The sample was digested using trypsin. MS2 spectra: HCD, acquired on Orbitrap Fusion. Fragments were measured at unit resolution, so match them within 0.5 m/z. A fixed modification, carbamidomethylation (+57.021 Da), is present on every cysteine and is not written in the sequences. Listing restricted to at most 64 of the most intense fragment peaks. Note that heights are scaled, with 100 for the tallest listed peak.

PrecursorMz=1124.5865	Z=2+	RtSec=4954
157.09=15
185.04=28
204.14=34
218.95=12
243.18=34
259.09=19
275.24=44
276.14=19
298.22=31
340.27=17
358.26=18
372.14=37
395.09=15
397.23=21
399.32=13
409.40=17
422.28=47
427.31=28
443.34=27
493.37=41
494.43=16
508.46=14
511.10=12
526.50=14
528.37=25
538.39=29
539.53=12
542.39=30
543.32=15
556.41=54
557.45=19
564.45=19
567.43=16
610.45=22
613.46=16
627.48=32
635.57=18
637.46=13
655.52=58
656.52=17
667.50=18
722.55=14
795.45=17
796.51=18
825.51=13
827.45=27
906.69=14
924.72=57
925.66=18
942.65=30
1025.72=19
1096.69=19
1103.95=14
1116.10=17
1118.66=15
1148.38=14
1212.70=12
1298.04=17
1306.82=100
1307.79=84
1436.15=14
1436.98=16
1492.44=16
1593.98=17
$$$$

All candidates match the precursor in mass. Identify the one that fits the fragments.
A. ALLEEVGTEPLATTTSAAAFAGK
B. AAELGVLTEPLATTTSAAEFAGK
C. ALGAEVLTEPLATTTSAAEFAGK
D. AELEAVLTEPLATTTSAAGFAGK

A, i.e. ALLEEVGTEPLATTTSAAAFAGK.

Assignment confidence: high, 99%
Assignments: y2 204.14 | y3 275.24 | y4 422.28 | y5 493.37 | y6 564.45 | y7 635.57 | y8 722.55 | y10 924.72 | y11 1025.72 | y12 1096.69 | y14 1306.82 | y17 1593.98 | b2 185.04 | b3 298.22 | b4 427.31 | b5 556.41 | b6 655.52 | b9 942.65 | b4-18 409.40 | b5-18 538.39 | b6-18 637.46 | b8-18 795.45 | a2 157.09 | a4 399.32 | a5 528.37 | a6 627.48 | y5 isotope 494.43 | b5-18 isotope 539.53 | b5 isotope 557.45 | b6 isotope 656.52 | y10 isotope 925.66 | y14 isotope 1307.79